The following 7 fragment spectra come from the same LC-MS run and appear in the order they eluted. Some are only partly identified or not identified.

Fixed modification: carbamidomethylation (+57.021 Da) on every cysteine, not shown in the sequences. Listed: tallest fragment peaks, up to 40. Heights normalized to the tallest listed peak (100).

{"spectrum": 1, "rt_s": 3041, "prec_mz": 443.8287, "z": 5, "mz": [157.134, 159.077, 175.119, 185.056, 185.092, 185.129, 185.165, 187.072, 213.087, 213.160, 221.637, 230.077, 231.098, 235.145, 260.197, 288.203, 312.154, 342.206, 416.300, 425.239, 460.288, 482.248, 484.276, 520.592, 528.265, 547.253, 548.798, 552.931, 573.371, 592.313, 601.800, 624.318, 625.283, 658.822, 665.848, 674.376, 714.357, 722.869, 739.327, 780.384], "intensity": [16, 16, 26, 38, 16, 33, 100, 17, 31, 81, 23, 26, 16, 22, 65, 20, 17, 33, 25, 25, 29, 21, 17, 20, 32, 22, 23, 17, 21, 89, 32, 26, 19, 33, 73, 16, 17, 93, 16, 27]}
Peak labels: 416.300 y3, 484.276 y7++, 548.798 y8++, 592.313 y9++, 665.848 y10++, 722.869 y11++, 482.248 y11+++, 780.384 y12++, 520.592 y12+++, 213.160 b2, 342.206 b3, 714.357 y11-NH3++, 425.239 b4-H2O, 185.165 a2, 213.087 internal ET-H2O, 230.077 internal NN(deam), 231.098 internal ET
Sequence: LVETVNN(deam)NFSERHEEIRK, 85%; alternatively LVETVN(deam)NNFSERHEEIRK, 5%; alternatively LVETVNNN(deam)FSERHEEIRK, 5%
The site of the modification is ambiguous.
Backbone bonds with an ion: 9 of 17
Species: Caenorhabditis elegans
Observed mass: 2214.107 Da

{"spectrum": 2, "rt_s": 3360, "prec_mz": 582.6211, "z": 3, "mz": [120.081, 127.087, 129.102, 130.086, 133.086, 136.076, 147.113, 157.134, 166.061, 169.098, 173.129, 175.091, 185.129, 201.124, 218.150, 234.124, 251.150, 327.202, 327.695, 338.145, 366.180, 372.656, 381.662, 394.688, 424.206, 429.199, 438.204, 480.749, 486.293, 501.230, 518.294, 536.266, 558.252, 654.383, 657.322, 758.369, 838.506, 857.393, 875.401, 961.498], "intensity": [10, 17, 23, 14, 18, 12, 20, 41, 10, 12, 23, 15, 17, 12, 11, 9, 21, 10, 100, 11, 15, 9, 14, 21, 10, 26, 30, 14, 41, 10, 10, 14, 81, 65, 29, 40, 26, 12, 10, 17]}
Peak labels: 147.113 y1, 501.230 y5, 558.252 y6, 657.322 y7, 758.369 y8, 251.150 b2, 366.180 b3, 394.688 b7++, 875.401 b8, 438.204 b8++, 129.102 y1-H2O, 130.086 y1-NH3, 857.393 b8-H2O, 429.199 b8-H2O++, 536.266 b10-H2O++
Sequence: LHDLHGDSITVGAD(-h2o)GEK, 50%; alternatively LHDLHGDSITVGADGE(-h2o)K, 35%
The site of the modification is ambiguous.
Species: Caenorhabditis elegans
Observed mass: 1744.841 Da

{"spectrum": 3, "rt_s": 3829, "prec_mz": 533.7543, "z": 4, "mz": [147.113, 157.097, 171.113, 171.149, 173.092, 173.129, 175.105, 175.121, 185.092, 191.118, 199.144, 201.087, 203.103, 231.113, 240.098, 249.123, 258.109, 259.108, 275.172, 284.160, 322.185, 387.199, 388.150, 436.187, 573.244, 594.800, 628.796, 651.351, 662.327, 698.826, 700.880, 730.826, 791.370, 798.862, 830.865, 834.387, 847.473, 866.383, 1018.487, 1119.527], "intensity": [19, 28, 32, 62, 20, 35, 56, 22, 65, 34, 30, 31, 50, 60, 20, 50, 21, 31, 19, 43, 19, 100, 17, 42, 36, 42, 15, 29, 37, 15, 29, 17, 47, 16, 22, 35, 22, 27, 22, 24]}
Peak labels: -
Sequence: no reliable match
Observed mass: 2130.988 Da

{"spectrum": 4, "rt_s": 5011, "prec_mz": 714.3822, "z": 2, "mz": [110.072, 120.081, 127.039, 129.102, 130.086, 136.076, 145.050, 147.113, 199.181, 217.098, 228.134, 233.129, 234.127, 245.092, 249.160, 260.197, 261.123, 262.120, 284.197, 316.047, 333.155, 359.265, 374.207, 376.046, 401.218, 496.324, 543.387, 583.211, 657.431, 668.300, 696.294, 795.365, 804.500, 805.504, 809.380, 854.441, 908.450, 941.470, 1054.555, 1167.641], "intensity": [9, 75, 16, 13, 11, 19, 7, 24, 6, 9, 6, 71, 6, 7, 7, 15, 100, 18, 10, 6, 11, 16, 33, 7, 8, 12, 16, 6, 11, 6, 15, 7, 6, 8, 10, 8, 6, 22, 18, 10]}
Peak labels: 147.113 y1, 359.265 y3, 496.324 y4, 854.441 y8, 941.470 y9, 1054.555 y10, 1167.641 y11, 261.123 b2, 374.207 b3, 129.102 y1-H2O, 130.086 y1-NH3, 233.129 a2, 110.072 immonium H, 136.076 immonium Y
Sequence: PYIISGADDHLVK, 98%
Backbone bonds with an ion: 7 of 12
Species: Caenorhabditis elegans
Observed mass: 1426.750 Da

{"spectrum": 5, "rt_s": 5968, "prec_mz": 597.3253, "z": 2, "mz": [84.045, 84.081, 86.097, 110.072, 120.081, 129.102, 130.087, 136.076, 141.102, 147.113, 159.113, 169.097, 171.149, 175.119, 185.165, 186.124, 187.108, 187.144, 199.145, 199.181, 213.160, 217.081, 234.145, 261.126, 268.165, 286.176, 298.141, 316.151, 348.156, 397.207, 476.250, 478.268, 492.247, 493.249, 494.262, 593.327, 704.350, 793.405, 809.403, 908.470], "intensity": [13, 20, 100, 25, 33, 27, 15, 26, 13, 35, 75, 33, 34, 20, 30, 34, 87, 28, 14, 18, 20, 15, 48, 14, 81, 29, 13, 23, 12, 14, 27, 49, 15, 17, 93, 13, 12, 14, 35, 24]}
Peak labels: 147.113 y1, 234.145 y2, 494.262 y4, 593.327 y5, 809.403 y7, 908.470 y8, 187.108 b2, 286.176 b3, 129.102 y1-H2O, 130.087 y1-NH3, 476.250 y4-H2O, 169.097 b2-H2O, 268.165 b3-H2O, 159.113 a2, 171.149 internal VV-CO, 199.145 internal VV, 217.081 internal SE, 261.126 internal P(ox)F, 298.141 internal VSE-H2O, 316.151 internal VSE, 348.156 internal P(ox)FS, 84.045 immonium E-H2O, 84.081 immonium K-NH3, 120.081 immonium F
Sequence: VSVVSEVP(ox)FSK, 65%
Observed mass: 1192.636 Da

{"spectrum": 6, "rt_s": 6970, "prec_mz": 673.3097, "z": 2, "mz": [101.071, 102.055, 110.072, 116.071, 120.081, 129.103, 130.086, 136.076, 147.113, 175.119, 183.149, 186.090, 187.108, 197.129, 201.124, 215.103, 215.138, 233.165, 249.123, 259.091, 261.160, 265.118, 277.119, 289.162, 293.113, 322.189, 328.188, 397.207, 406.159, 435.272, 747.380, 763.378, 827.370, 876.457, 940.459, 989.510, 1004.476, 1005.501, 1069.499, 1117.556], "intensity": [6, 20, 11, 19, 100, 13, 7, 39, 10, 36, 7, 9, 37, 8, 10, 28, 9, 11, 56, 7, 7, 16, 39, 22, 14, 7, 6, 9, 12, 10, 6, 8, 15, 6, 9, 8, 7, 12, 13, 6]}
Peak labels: 175.119 y1, 322.189 y2, 435.272 y3, 827.370 y6, 940.459 y7, 1069.499 y8, 277.119 b2, 406.159 b3, 249.123 a2, 233.165 internal LF-CO, 259.091 internal EE, 261.160 internal LF, 102.055 immonium E, 120.081 immonium F
Sequence: FEELNM(diox)DLFR, 90%
Backbone bonds with an ion: 6 of 9
Observed mass: 1344.605 Da

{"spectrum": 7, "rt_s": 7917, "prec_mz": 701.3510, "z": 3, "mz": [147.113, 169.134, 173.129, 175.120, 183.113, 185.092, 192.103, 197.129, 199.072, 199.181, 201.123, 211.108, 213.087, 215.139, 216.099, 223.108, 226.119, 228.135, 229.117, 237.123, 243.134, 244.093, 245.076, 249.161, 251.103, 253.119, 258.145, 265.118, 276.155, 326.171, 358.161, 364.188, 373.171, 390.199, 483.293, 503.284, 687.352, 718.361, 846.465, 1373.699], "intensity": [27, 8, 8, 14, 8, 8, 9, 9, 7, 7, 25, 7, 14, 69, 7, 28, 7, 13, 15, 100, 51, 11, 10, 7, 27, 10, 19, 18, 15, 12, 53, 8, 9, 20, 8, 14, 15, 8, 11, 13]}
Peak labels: 147.113 y1, 276.155 y2, 718.361 y6, 846.465 y7, 1373.699 y11, 687.352 y11++, 265.118 b2, 258.145 y2-H2O, 237.123 a2, 326.171 internal PDL, 364.188 internal SYL
Sequence: TYSYLTPDLW(ox)KEEALEK, 30%; alternatively TYSYLTP(ox)DLWKEEALEK, 10%
The site of the modification is ambiguous.
Observed mass: 2101.031 Da

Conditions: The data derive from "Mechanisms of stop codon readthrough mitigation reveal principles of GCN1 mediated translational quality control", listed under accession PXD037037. Species in the dataset: Caenorhabditis elegans and Homo sapiens. Digestion: trypsin. Instrument: Q Exactive HF (fragmentation by HCD).